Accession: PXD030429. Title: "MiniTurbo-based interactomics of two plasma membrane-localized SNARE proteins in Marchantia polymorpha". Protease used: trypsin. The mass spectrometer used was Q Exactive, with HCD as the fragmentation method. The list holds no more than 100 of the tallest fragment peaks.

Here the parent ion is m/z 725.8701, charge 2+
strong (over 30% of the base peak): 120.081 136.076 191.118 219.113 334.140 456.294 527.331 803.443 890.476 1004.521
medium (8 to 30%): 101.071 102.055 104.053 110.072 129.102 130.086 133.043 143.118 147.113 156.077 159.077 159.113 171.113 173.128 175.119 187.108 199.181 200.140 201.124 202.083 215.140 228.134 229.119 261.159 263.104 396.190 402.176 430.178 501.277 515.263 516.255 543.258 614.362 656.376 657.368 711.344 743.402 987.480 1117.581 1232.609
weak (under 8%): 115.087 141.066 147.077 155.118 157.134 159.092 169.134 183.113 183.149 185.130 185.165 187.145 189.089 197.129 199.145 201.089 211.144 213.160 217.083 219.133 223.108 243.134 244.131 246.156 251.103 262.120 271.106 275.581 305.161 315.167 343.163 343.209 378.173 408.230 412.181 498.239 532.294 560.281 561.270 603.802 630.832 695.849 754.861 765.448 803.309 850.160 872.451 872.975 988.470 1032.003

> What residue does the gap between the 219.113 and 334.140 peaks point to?
Observed difference: 115.027. Matching residue: aspartate (D). Residue mass: 115.027.

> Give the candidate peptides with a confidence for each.
AFDLNSFEAPIAR
Confidence: very strong, 99%

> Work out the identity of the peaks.
- imm. E, 102.055
- imm. F, 120.081
- internal IA-28, 157.134
- y1, 175.119
- internal PI-28, 183.149
- internal IA, 185.130
- a2, 191.118
- internal LN-28, 200.140
- internal EA, 201.089
- internal DL-28, 201.124
- internal NS, 202.083
- internal PI, 211.144
- b2, 219.113
- internal LN, 228.134
- internal DL, 229.119
- y2, 246.156
- internal FD, 263.104
- internal LNS, 315.167
- b3, 334.140
- internal DLN, 343.163
- y4, 456.294
- y5, 527.331
- b5-18, 543.258
- b5, 561.270
- y6, 656.376
- y7, 803.443
- y8-18, 872.451
- y8, 890.476
- y9-17, 987.480
- y9, 1004.521

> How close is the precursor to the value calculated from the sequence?
Theoretical m/z 725.8699; mass error +0.3 ppm.

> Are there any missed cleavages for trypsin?
No missed cleavages.

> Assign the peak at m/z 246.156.
The m/z 246.156 peak is y2, meaning the last 2 residues (AR), charge 1+.